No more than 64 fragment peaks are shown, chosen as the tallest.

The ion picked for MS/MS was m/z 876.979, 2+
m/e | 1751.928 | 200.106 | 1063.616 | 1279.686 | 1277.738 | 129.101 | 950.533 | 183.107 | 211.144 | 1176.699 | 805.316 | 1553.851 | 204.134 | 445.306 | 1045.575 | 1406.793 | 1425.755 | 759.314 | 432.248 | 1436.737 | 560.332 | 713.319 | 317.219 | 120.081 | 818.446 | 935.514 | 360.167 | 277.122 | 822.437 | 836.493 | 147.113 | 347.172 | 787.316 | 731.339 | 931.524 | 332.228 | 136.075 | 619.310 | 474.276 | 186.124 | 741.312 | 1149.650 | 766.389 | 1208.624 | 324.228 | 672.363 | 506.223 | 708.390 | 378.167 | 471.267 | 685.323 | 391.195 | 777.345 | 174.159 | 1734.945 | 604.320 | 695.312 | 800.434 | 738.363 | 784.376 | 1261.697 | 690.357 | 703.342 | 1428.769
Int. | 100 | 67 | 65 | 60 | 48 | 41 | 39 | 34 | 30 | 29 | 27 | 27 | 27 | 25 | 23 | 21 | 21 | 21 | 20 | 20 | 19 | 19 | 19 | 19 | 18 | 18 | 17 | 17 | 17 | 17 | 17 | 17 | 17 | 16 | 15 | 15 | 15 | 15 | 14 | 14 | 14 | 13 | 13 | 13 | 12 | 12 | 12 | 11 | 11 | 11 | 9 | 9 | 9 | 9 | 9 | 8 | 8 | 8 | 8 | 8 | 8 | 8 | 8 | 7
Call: AQFETILNYIDIGKK, confident, 98%
PTMs: none
Calculated monoisotopic mass: 1751.9458 Da
Matched intensity: 36%
Cleavages seen: 11 of 14
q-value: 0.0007
Precursor neutral mass: 1751.943 Da
Order not fixed by the main ion series: A1-Q2, Y9-I10, G13-K14
Peak labels: 147.113 is y1 | 332.228 is y3 | 445.306 is y4 | 560.332 is y5 | 836.493 is y7 | 950.533 is y8 | 1063.616 is y9 | 1176.699 is y10 | 1277.738 is y11 | 1406.793 is y12 | 1553.851 is y13 | 200.106 is b2 | 347.172 is b3 | 690.357 is b6 | 378.167 is int FET | 391.195 is int LNY | 506.223 is int QFET | 120.081 is F immonium | 136.075 is Y immonium

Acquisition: The proteins were cleaved with trypsin.